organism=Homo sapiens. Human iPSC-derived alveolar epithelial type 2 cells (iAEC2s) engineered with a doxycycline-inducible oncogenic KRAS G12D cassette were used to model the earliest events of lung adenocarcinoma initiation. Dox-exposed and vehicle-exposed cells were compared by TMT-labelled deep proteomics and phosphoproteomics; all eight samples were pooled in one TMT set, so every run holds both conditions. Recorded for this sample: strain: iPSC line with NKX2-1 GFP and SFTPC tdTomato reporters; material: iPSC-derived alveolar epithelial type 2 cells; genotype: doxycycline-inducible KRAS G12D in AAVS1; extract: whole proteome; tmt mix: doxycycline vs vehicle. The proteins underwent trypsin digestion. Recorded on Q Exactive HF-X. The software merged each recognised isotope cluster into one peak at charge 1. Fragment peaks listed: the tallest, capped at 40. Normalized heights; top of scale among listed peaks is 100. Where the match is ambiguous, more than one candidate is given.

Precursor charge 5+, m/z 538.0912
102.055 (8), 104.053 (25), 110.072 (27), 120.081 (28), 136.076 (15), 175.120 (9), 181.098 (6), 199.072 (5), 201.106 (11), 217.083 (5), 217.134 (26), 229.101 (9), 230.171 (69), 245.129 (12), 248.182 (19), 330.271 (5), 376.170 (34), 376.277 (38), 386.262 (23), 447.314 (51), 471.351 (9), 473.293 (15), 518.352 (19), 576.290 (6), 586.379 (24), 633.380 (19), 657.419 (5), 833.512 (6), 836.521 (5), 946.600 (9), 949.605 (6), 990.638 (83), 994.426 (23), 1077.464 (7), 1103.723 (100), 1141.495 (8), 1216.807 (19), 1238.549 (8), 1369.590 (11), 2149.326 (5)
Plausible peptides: {"MPFPVNHGASSEDTLLK(+229.16)DAAK(+229.16)": 0.99}
PTMs: a TMT 6/10/11-plex tag on K17 and a TMT 6/10/11-plex tag on K21 | Chemical formula: C113[13C]8H194N28[15N]2O36S | Theoretical neutral mass: 2685.4202 Da | Precursor error: -0.2 ppm | Bond coverage: 10 of 20 | Protein's organism: Homo sapiens
Marked peaks: y1+ (376.277), y2+ (447.314), y3+ (518.352), y4+ (633.380), y5+ (990.638), y6+ (1103.723), y7+ (1216.807), b2+ (229.101), b3+ (376.170), b13+ (1369.590), a2+ (201.106), internal SE-H2O (199.072), internal SE (217.083), internal PF-CO (217.134), internal PF (245.129), internal LK(+229.16) (471.351), internal K(+229.16)D (473.293), internal PVNHGA (576.290), internal LK(+229.16)D (586.379), internal LK(+229.16)DA (657.419), E immonium (102.055), M immonium (104.053), H immonium (110.072), F immonium (120.081), tag ion (230.171)